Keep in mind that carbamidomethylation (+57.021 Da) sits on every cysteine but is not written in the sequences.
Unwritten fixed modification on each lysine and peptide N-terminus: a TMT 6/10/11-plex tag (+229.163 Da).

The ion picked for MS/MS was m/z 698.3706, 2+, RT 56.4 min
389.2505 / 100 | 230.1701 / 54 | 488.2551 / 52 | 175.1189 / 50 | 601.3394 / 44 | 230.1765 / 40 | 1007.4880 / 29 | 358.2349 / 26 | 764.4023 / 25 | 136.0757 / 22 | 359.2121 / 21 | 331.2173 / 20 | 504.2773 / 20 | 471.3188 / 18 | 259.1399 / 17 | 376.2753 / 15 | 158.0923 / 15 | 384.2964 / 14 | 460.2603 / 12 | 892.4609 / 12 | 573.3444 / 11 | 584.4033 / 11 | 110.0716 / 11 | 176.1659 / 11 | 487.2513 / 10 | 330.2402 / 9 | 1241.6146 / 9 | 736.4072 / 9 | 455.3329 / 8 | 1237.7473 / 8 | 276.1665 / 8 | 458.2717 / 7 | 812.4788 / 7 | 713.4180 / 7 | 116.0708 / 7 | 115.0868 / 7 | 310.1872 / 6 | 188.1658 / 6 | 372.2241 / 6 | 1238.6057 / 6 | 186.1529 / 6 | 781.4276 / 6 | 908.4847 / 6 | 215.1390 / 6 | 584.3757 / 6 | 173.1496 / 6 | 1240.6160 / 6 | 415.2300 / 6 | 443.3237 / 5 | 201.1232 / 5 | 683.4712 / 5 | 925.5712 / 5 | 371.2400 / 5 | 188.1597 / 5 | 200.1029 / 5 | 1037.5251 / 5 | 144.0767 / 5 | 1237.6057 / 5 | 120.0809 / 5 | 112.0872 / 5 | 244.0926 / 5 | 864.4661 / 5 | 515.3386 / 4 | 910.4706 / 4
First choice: EELYQN(deam)LTR
Reliability: confident
Next best: nothing close
Modified residues: deamidation on N6
Formula: C58[13C]4H99N14[15N]O21
Calculated mass: 1394.7244 Da
Error: +1.6 ppm
Protein's organism: Homo sapiens
Observed mass: 1394.727 Da
Order not shown by the fragments: none
Interpreted peaks:
389.2505 / 100 y3+ | 230.1701 / 54 intact tag | 488.2551 / 52 b2+ | 175.1189 / 50 y1+ | 601.3394 / 44 b3+ | 230.1765 / 40 unknown | 1007.4880 / 29 b6+ | 358.2349 / 26 unknown | 764.4023 / 25 b4+ | 136.0757 / 22 imm. Y | 359.2121 / 21 b1+ | 331.2173 / 20 a1+ | 504.2773 / 20 y4+ | 471.3188 / 18 unknown | 259.1399 / 17 y2-NH3+ | 376.2753 / 15 unknown | 158.0923 / 15 y1-NH3+ | 384.2964 / 14 unknown | 460.2603 / 12 a2+ | 892.4609 / 12 b5+ | 573.3444 / 11 a3+ | 584.4033 / 11 unknown | 110.0716 / 11 unknown | 176.1659 / 11 unknown | 487.2513 / 10 y4-NH3+ | 330.2402 / 9 unknown | 1241.6146 / 9 unknown | 736.4072 / 9 a4+ | 455.3329 / 8 unknown | 1237.7473 / 8 unknown | 276.1665 / 8 y2+ | 458.2717 / 7 unknown | 812.4788 / 7 unknown | 713.4180 / 7 unknown | 116.0708 / 7 unknown | 115.0868 / 7 unknown | 310.1872 / 6 unknown | 188.1658 / 6 unknown | 372.2241 / 6 y3-NH3+ | 1238.6057 / 6 unknown | 186.1529 / 6 unknown | 781.4276 / 6 unknown | 908.4847 / 6 y7+ | 215.1390 / 6 int. LT | 584.3757 / 6 unknown | 173.1496 / 6 unknown | 1240.6160 / 6 unknown | 415.2300 / 6 unknown | 443.3237 / 5 unknown | 201.1232 / 5 unknown | 683.4712 / 5 unknown | 925.5712 / 5 unknown | 371.2400 / 5 y3-H2O+ | 188.1597 / 5 unknown | 200.1029 / 5 unknown | 1037.5251 / 5 y8+ | 144.0767 / 5 unknown | 1237.6057 / 5 unknown | 120.0809 / 5 unknown | 112.0872 / 5 imm. R-NH3 | 244.0926 / 5 int. QN(deam) | 864.4661 / 5 a5+ | 515.3386 / 4 unknown | 910.4706 / 4 unknown

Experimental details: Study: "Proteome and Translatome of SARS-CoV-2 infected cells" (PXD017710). The sample is from Homo sapiens. Human cells were infected with SARS-CoV-2 and their proteome and translatome were profiled at 2, 6, 10 and 24 hours after infection. Samples were multiplexed with TMT labelling, with a bridge channel of control sample, and the pooled multiplex was fractionated by high-pH reversed-phase chromatography. Conditions of this sample: run type: fraction series; material: cells; fraction: 3. Digest: trypsin. Mass spectrometer Q Exactive HF, fragmentation HCD.